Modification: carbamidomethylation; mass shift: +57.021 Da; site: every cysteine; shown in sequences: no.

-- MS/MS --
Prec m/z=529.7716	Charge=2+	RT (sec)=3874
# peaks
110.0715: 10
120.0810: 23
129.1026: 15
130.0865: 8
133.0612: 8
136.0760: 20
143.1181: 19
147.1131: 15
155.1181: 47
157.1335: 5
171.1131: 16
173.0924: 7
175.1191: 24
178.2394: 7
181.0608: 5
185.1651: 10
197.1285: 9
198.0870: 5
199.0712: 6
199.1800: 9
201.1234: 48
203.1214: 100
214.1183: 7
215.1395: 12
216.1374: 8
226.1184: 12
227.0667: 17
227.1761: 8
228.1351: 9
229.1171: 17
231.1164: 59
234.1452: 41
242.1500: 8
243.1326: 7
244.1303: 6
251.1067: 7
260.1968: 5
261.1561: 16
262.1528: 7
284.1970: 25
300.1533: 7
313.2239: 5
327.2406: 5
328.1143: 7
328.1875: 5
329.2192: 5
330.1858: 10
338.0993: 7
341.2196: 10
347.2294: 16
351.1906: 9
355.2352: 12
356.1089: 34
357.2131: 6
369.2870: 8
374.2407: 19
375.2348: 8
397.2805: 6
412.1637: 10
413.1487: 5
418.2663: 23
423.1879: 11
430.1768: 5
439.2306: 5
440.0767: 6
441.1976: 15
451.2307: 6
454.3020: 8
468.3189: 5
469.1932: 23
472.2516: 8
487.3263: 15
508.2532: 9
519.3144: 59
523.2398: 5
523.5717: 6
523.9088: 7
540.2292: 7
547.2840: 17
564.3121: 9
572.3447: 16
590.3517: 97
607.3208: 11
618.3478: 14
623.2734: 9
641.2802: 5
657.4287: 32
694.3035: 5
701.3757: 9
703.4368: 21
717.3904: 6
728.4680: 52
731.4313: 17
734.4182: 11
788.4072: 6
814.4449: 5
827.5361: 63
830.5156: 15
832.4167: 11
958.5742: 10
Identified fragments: 147.1131 (y1), 234.1452 (y2), 347.2294 (y3), 418.2663 (y4), 519.3144 (y5), 590.3517 (y6), 703.4368 (y7), 227.0667 (b2), 356.1089 (b3), 469.1932 (b4), 540.2292 (b5), 641.2802 (b6), 129.1026 (y1-H2O), 130.0865 (y1-NH3), 216.1374 (y2-H2O), 329.2192 (y3-H2O), 572.3447 (y6-H2O), 338.0993 (b3-H2O), 623.2734 (b6-H2O), 694.3035 (b7-H2O), 199.0712 (a2), 328.1143 (a3), 441.1976 (a4), 226.1184 (internal-ATA-H2O), 244.1303 (internal-ATA), 357.2131 (internal-LATA)
Proposed peptide: (-17.03)-QDELATAISK
Est. probability: 0.99
PTMs: cyclisation to pyroglutamate on the N-terminus
Theoretical neutral mass: 1057.5292 Da
Error: -0.5 ppm
Matched intensity: 31%
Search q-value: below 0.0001
Apparently also in the isolation window: VMVAGIIINK (2+), giving 231.1164 (b2), 261.1561 (y2), 330.1858 (b3), 374.2407 (y3), 487.3263 (y4), 657.4287 (y6), 728.4680 (y7), 827.5361 (y8), 958.5742 (y9)

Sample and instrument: The specimen is from Moorella thermoacetica ATCC 39073. Conditions of this sample: strain: ATCC 39073. Digested with trypsin. Mass spectrometer: Orbitrap Fusion Lumos. Fragmentation method: HCD.